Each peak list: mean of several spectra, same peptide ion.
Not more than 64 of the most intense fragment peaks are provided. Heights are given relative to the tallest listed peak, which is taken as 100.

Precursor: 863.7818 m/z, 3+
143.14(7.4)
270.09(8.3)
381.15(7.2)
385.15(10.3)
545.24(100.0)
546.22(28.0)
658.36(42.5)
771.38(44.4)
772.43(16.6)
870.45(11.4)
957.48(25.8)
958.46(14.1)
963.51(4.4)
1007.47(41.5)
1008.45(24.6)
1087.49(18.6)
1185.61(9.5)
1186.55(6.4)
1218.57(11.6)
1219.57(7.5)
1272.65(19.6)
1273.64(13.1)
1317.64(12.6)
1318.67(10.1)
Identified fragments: 545.24: y5, 658.36: y6, 771.38: y7, 870.45: y8, 957.48: y9, 1185.61: y11, 1272.65: y12, 1007.47: b9, 1218.57: b11, 1317.64: b12, 381.15: b7-H2O++, 1087.49: b10-NH3, 143.14: a2, 546.22: y5 isotope, 772.43: y7 isotope, 958.46: y9 isotope, 1008.45: b9 isotope, 1186.55: y11 isotope, 1219.57: b11 isotope, 1273.64: y12 isotope, 1318.67: b12 isotope
Matches:
- VAWALTHNNPNVSVESVILPDGEK, 0.90
Modified residues: none; Molecular formula: C115H181N31O37; Intensity explained: 95%; Order not shown by the fragments: V1-N9, P10-N11, V14-E15, P20-K24

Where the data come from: Organism: Zea mays. The fragmentation method was HCD. Fragment masses are of low resolution, good to about 0.5 m/z.